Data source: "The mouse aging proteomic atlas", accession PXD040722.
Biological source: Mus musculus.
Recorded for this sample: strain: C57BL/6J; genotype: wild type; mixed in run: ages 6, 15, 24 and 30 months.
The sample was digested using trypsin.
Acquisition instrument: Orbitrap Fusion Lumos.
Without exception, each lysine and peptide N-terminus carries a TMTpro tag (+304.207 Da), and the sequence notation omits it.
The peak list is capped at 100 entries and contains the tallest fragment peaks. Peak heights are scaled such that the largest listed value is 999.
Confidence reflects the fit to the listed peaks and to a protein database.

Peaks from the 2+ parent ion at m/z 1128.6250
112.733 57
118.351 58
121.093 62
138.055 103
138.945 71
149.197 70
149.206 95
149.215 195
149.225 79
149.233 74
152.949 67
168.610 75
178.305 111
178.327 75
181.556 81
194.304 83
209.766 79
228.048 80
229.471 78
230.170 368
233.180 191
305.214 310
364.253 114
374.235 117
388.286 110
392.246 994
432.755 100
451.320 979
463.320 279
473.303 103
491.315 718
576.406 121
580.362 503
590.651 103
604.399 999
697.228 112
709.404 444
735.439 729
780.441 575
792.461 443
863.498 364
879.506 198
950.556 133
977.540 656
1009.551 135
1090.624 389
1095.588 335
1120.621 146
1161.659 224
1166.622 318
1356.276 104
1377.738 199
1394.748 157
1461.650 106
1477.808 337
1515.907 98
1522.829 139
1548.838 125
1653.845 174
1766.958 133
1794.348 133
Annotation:
305.214  cleaved tag
364.253  a1
392.246  b1
451.320  y1
463.320  a2
473.303  b2-H2O
491.315  b2
576.406  a3
580.362  y2
604.399  b3
709.404  y3
735.439  b4
780.441  y4
792.461  b5
863.498  b6
879.506  y5
977.540  b7
1090.624  b8
1095.588  y7
1161.659  b9
1166.622  y8
1377.738  b11
Best hit: SVLMGANIASEVAEEK (prob. 0.99)
Modified residues: only the fixed ones | Formula: C85[13C]14H168N20[15N]4O32S | Precursor mass error: +1.2 ppm | Explained intensity: 68% | Backbone bonds with an ion: 14 of 15 | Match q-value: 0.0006 | Organism: Mus musculus | Measured neutral mass: 2255.235 Da | Residues whose order the peaks leave open: S10-E11